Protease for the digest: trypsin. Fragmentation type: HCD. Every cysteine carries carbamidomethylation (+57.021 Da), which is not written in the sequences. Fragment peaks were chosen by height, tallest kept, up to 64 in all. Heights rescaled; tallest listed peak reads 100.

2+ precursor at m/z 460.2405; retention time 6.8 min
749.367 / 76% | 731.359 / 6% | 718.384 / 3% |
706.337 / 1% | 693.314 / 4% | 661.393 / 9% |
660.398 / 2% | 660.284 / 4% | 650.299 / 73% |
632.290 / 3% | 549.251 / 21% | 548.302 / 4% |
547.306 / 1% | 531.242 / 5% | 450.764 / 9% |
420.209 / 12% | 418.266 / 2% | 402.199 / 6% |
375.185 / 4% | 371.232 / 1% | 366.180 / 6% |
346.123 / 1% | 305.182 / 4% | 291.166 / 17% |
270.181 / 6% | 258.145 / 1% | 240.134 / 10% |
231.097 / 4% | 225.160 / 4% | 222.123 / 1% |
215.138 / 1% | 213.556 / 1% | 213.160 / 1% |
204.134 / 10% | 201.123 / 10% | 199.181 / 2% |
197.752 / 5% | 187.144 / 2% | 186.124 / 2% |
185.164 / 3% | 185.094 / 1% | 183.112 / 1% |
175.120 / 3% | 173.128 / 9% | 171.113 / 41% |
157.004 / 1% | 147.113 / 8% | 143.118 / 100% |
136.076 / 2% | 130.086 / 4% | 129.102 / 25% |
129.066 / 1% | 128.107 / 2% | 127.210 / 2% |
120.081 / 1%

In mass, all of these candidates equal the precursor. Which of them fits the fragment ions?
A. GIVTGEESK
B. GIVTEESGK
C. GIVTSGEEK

Option: B; peptide: GIVTEESGK.

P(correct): 99%
Ion assignments: 129.102 y1-H2O; 130.086 y1-NH3; 143.118 a2; 147.113 y1; 171.113 b2; 173.128 internal-VT-CO; 183.112 internal-VT-H2O; 185.164 internal-IV-CO; 186.124 y2-H2O; 201.123 internal-VT; 204.134 y2; 213.160 internal-IV; 231.097 internal-TE; 270.181 b3; 291.166 y3; 346.123 internal-EES; 366.180 y7-H2O 2+; 371.232 b4; 375.185 y7 2+; 402.199 y4-H2O; 420.209 y4; 531.242 y5-H2O; 549.251 y5; 632.290 y6-H2O; 650.299 y6; 731.359 y7-H2O; 749.367 y7